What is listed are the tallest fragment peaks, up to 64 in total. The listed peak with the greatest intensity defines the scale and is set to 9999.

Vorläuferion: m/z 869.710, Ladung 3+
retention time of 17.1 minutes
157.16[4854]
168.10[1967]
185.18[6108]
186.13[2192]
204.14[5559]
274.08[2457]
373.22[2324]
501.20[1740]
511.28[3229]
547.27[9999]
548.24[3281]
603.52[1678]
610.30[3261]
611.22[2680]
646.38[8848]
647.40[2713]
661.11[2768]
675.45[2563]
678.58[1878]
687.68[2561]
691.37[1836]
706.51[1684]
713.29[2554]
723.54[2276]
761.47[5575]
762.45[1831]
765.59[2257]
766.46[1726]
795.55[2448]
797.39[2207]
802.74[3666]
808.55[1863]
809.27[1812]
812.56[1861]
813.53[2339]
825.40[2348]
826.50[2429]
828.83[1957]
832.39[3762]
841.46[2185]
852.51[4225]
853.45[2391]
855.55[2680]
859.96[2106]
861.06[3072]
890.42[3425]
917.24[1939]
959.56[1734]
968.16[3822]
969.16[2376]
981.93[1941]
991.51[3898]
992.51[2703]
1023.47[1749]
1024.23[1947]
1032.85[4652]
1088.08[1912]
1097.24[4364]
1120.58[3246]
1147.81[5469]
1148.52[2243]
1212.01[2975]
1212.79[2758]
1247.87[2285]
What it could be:
1. LAETEETDKSETMETEDVPTSSR with a sodium ion in place of a proton (+21.982 Da); the site is not settled [fairly high, 90%]
Source protein: Transferrin receptor protein 1 (Tfrc, Q62351)
Marked peaks:
m/z 157.16: a2 or y1-H2O
m/z 185.18: b2
m/z 547.27: y5
m/z 548.24: y5 isotope
m/z 646.38: y6
m/z 647.40: y6 isotope
m/z 761.47: y7
m/z 762.45: y7 isotope
m/z 765.59: y20+++
m/z 809.27: b14++
m/z 832.39: y22+++
m/z 890.42: y8
m/z 968.16: y17++
m/z 991.51: y9
m/z 992.51: y9 isotope
m/z 1023.47: y18-H2O++
m/z 1032.85: y18++
m/z 1088.08: y19-H2O++
m/z 1097.24: y19++
m/z 1120.58: y10
m/z 1147.81: y20++
m/z 1212.01: y21++
m/z 1247.87: y22++

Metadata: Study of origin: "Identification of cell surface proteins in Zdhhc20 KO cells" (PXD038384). Taxon: Mus musculus. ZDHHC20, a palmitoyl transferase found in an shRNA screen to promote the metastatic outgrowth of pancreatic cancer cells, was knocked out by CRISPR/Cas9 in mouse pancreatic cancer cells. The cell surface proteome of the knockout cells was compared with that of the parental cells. Experimental condition: material: pancreatic cancer cells; genotype: wild type (parental); extract: cell surface biotinylation enrichment. Enzyme used for proteolysis: trypsin. Data were collected with HCD fragmentation on Orbitrap Fusion Lumos. Fragments were measured at unit resolution, so match them within 0.5 m/z.